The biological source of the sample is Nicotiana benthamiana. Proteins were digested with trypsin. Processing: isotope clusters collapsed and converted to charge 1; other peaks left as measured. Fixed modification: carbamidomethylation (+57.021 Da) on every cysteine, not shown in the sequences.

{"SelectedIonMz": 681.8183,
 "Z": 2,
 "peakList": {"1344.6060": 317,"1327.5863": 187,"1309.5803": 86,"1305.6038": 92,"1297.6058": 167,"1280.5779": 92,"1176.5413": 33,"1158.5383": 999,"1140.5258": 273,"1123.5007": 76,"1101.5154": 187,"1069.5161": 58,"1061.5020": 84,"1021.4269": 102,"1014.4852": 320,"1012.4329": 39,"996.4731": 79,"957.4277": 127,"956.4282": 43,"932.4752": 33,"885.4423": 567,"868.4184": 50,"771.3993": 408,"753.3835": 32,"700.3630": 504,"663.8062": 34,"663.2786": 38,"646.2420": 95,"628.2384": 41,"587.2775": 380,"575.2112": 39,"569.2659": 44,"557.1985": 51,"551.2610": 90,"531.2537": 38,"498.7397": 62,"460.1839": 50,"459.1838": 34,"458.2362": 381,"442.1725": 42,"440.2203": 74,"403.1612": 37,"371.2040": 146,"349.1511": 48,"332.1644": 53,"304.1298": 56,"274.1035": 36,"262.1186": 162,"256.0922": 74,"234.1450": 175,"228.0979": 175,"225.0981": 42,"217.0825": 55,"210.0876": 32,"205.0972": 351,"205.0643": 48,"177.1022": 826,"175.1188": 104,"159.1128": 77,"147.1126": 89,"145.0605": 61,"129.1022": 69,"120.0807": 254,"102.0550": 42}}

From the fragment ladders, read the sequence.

Given a precursor m/z of 681.8183 and a charge of 2+, the neutral mass equals 1361.622 Da.

y series | from C-terminus | start H2O + H+ (19.018):
y1 147.1126: +128.0948 = K
y2 234.1450: +87.0324 = S
y3 371.2040: +137.0590 = H
y4 458.2362: +87.0322 = S
y5 587.2775: +129.0413 = E
y6 700.3630: +113.0855 = L/I
y7 771.3993: +71.0363 = A
y8 885.4423: +114.0430 = N
y9 1014.4852: +129.0429 = E
y10 1101.5154: +87.0302 = S
y11 1158.5383: +57.0229 = G
y12 1305.6038: +147.0655 = F
Step from the last y ion to MH+: 57.03 = G

The b series is read from the N-terminus and starts from a proton (1.007):
b2 205.0972: +204.0899 = a gap, perhaps F + G
b3 262.1186: +57.0214 = G
b4 349.1511: +87.0325 = S
b? 663.2786: +314.1275 = a gap, perhaps Q + W

Peptide match GFGSENALESHSK; calc. mass 1361.621 Da. The masses do not tell L from I, so that choice is not read from the ladders.

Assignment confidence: 99%
Peak assignments:
ion	m/z
y(1)	147.1126
y(2)	234.1450
y(3)	371.2040
y(4)	458.2362
y(5)	587.2775
y(6)	700.3630
y(7)	771.3993
y(8)	885.4423
y(9)	1014.4852
y(10)	1101.5154
y(10)++	551.2610
y(11)	1158.5383
y(12)	1305.6038
b(2)	205.0972
b(3)	262.1186
b(4)	349.1511
b(7)	663.2786
y(1)-H2O	129.1022
y(4)-H2O	440.2203
y(5)-H2O	569.2659
y(7)-H2O	753.3835
y(8)-NH3	868.4184
y(9)-H2O	996.4731
y(9)-H2O++	498.7397
y(11)-H2O	1140.5258
b(5)-H2O	460.1839
b(6)-NH3	575.2112
b(7)-NH3	646.2420
a(2)	177.1022
internal GS	145.0605
internal SE	217.0825
internal SH	225.0981
internal GSE-H2O	256.0922
internal GSE	274.1035
immonium E	102.0550
immonium F	120.0807